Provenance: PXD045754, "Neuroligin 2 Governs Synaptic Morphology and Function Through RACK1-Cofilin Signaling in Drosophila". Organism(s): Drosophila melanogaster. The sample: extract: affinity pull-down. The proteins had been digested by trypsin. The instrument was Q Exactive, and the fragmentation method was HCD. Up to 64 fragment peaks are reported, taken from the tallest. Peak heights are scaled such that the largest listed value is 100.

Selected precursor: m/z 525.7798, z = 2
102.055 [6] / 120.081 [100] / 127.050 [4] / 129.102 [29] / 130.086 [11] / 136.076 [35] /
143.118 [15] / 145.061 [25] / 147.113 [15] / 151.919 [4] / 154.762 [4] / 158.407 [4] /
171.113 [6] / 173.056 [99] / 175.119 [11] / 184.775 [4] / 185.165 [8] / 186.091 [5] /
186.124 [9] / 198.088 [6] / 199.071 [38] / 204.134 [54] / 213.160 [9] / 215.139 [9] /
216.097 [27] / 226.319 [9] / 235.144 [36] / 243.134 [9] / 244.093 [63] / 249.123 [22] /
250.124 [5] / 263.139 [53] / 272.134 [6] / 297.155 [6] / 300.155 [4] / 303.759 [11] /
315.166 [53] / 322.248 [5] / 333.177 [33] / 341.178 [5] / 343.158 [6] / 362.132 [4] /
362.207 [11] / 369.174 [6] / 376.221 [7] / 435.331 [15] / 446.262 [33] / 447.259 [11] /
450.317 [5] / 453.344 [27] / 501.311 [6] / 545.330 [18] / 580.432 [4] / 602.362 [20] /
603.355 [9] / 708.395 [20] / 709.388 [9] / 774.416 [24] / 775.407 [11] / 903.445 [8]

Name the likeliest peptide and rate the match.
N[+0.9840]GAVYVIEGK
Confidence: secure

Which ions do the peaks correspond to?
y1 147.113; y2 204.134; y3 333.177; y4 446.262; y5 545.330; y6 708.395; b2 173.056; b3 244.093; b4 343.158; y1-H2O 129.102; y1-NH3 130.086; y2-H2O 186.124; y3-H2O 315.166; a2 145.061; a3 216.097; int(AV-CO) 143.118; int(AV) 171.113; int(VI-CO) 185.165; int(VI) 213.160; int(IE-CO) 215.139; int(VY-CO) 235.144; int(IE) 243.134; int(VY) 263.139; int(IEG) 300.155; int(VYV) 362.207; int(YVI) 376.221; E immonium 102.055; Y immonium 136.076